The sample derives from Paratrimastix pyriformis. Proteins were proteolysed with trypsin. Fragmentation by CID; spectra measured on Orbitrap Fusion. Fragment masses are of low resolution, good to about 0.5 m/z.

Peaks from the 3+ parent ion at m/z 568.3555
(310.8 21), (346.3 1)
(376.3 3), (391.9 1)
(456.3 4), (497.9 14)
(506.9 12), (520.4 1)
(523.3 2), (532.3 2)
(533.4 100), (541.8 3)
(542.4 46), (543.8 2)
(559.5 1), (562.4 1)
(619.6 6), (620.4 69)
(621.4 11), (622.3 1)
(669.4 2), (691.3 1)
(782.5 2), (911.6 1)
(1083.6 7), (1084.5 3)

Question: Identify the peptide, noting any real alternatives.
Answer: (tmt)-ILNVLETAPFK(tmt)
P(correct): 0.99

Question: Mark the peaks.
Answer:
m/z 376.3: y1
m/z 523.3: y2
m/z 620.4: y3
m/z 310.8: y3++
m/z 456.3: b2
m/z 669.4: b4
m/z 782.5: b5
m/z 911.6: b6
m/z 506.9: b7++
m/z 1083.6: b8
m/z 497.9: b7-H2O++
m/z 533.4: b8-H2O++
m/z 542.4: b8++ or a3
m/z 621.4: y3 isotope
m/z 1084.5: b8 isotope

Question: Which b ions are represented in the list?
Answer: b2, b4, b5, b6, b7 and b8.